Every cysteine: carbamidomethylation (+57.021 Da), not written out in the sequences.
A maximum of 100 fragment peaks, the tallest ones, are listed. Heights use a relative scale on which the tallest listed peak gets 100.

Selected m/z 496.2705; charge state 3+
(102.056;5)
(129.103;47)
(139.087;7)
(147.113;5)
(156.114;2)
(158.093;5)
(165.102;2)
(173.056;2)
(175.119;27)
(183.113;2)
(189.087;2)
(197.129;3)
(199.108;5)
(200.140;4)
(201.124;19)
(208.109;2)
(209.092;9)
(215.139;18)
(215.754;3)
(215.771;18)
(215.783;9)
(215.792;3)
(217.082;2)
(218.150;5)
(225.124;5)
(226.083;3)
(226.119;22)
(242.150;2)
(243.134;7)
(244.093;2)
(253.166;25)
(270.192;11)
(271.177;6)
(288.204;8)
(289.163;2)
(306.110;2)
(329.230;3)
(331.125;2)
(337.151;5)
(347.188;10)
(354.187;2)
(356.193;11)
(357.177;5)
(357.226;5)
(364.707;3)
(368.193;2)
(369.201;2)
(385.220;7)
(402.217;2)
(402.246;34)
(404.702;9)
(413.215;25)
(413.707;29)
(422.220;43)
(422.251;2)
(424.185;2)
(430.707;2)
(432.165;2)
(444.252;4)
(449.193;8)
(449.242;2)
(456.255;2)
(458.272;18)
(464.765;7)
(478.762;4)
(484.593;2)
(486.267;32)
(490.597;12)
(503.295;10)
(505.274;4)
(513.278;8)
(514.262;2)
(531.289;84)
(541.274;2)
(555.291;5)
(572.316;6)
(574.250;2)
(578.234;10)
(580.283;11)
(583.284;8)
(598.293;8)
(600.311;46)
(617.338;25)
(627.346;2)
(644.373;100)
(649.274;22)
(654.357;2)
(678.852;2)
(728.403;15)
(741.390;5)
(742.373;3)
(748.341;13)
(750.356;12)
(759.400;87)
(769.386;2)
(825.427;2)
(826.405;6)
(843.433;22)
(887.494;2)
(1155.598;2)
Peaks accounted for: 644.373 y5, 759.400 y6, 531.289 y4, 600.311 b5, 422.220 b7²⁺, 402.246 y3, 486.267 b4, 413.707 b7-NH3²⁺, 175.119 y1, 253.166 b2-NH3, 413.215 b7-H2O²⁺, 843.433 b7, 215.139 int. IE-CO, 458.272 a4, 728.403 b6, 490.597 precursor-NH3³⁺, 270.192 b2, 356.193 b6-NH3²⁺, 288.204 y2, 583.284 b5-NH3, 513.278 y4-H2O, 385.220 y3-NH3, 243.134 int. IE, 572.316 a5, 826.405 b7-NH3, 271.177 y2-NH3, 357.177 int. IEN, 158.093 y1-NH3, 225.124 int. IE-H2O, 357.226 b3, 102.056 imm(E), 741.390 y6-H2O, 478.762 b8²⁺, 444.252 y7²⁺, 226.083 int. EN-H2O, 742.373 y6-NH3, 364.707 b6²⁺, 329.230 a3, 217.082 int. SE, 514.262 y4-NH3, 825.427 b7-H2O, 627.346 y5-NH3, 244.093 int. EN, 189.087 int. SE-CO, 678.852 y11-NH3²⁺, 331.125 int. SEN, 887.494 y7
First choice: LRSENKDIENLR
Reliability: 0.99
Mods: none | Precursor error: -0.2 ppm | Backbone bonds with an ion: 10 of 11 | From protein: Kinectin (KTN1, Q86UP2) | Taxon: Homo sapiens | Neutral mass: 1485.790 Da

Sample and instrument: Experimental condition: material: SDS-PAGE gel band of immunoprecipitate; treatment: immunoprecipitation with monoclonal antibody; extract: antibody pull-down, in-gel digest. Protease: trypsin. Fragmentation method: HCD.